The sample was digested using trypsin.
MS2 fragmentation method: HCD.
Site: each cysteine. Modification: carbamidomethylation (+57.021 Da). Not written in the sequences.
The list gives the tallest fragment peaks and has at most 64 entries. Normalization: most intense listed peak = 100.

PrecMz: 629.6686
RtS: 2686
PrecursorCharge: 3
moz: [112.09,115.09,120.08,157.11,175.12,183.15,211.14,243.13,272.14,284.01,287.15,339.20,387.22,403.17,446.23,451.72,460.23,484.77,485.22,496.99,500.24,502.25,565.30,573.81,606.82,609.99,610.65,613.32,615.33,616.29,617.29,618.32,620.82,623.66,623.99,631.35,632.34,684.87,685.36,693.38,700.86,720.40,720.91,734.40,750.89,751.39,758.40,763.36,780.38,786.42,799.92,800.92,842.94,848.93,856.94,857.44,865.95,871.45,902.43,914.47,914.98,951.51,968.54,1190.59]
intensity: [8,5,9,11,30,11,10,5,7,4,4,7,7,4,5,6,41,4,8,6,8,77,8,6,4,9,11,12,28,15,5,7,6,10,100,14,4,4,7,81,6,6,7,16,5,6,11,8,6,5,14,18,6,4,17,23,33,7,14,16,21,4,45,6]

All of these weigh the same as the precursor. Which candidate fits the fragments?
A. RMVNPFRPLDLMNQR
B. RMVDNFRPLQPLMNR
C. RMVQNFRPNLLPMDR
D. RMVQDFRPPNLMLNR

Final answer: B, RMVDNFRPLQPLMNR. b and y ions with a match: 5 for A, 16 for B, 5 for C and 6 for D.

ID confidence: confident
Peak annotations: 623.99 parent-NH3^3, 693.38 y11^2, 502.25 b4, 968.54 y8, 460.23 b7^2, 865.95 y14^2, 175.12 y1, 857.44 b14^2 iso1, 856.94 b14^2, 734.40 b12^2, 616.29 b5, 799.92 b13^2, 902.43 b7-NH3, 613.32 y5-NH3, 758.40 y6, 157.11 y1-H2O, 183.15 int. PL-CO, 623.66 parent-H2O^3, 211.14 int. PL, 120.08 imm F, 500.24 b8-NH3^2, 565.30 b9^2, 112.09 imm R-NH3, 485.22 b4-NH3, 763.36 b6, 272.14 y2-NH3, 339.20 int. PLQ, 387.22 b3, 685.36 y11-NH3^2 iso1, 751.39 y12^2 iso1, 451.72 b7-NH3^2, 620.82 b10-NH3^2, 750.89 y12^2, 951.51 y8-NH3, 484.77 y8^2, 403.17 y3-NH3, 684.87 y11-NH3^2